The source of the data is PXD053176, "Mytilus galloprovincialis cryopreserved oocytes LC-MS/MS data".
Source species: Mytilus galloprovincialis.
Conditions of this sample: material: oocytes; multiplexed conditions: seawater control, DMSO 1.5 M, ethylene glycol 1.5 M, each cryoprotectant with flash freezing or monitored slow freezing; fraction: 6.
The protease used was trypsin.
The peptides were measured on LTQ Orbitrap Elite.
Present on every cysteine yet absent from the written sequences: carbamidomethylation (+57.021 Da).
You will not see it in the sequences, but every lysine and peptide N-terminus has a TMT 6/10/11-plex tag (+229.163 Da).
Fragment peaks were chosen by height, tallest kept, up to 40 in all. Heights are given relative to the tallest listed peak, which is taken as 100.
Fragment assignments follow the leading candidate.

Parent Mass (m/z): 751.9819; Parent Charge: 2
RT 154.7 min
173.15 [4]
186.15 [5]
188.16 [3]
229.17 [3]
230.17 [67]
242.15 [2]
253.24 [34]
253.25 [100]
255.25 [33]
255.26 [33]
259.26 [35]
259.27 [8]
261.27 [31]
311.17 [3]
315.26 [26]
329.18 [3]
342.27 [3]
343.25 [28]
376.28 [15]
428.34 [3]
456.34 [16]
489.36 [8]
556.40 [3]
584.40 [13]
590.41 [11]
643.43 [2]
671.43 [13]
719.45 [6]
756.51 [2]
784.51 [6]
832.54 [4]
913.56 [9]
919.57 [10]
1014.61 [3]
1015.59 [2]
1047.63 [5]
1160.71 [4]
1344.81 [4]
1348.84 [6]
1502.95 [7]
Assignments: 376.28 y1 +K, 489.36 y2 +L, 590.41 y3 +T, 719.45 y4 +E, 832.54 y5 +L, 919.57 y6 +S, 1047.63 y7 +Q, 1160.71 y8 +L, 343.25 b1 +I, 456.34 b2 +L, 584.40 b3 +Q, 671.43 b4 +S, 784.51 b5 +L, 913.56 b6 +E, 1014.61 b7 +T, 315.26 a1, 428.34 a2, 556.40 a3, 643.43 a4, 756.51 a5, 1502.95 precursor, 311.17 internal LQS-H2O, 329.18 internal LQS, 230.17 intact tag
Candidates, best first:
#1 ILQSLETLK - 0.99
Molecular formula: C63[13C]8H125N13[15N]2O19 | Theoretical neutral mass: 1501.9485 Da | Bond coverage: 8 of 8 | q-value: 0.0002 | Source protein: Small ribosomal subunit protein eS19 (MGAL_10B044516, A0A8B6HL62) | Protein positions: 102-110 | Neutral mass: 1501.949 Da | Stretches of unproven order: none